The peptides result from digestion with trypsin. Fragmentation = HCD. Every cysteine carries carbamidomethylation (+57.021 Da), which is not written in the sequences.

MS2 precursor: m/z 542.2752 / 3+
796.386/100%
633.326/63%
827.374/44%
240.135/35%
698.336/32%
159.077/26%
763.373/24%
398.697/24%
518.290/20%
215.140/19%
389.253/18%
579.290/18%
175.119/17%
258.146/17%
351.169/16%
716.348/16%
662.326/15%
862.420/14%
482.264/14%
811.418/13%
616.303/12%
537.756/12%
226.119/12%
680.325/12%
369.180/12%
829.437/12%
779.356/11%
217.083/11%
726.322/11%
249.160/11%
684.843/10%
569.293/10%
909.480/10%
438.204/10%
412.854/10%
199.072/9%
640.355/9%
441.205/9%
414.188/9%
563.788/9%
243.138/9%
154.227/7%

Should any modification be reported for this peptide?
No, none to report.

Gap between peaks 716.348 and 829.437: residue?
It works out to 113.089, which fits leucine or isoleucine (L/I) (residue mass 113.084).

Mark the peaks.
- 389.25: y3
- 518.29: y4
- 633.33: y5
- 796.39: y6
- 398.70: y6^2
- 258.15: b2
- 716.35: b6
- 829.44: b7
- 779.36: y6-NH3
- 240.14: b2-H2O
- 369.18: b3-H2O
- 482.26: b4-H2O
- 569.29: b5-H2O
- 698.34: b6-H2O
- 811.42: b7-H2O
- 199.07: int. SE-H2O
- 217.08: int. SE

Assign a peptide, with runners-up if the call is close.
EKELSEIYDENKK, firm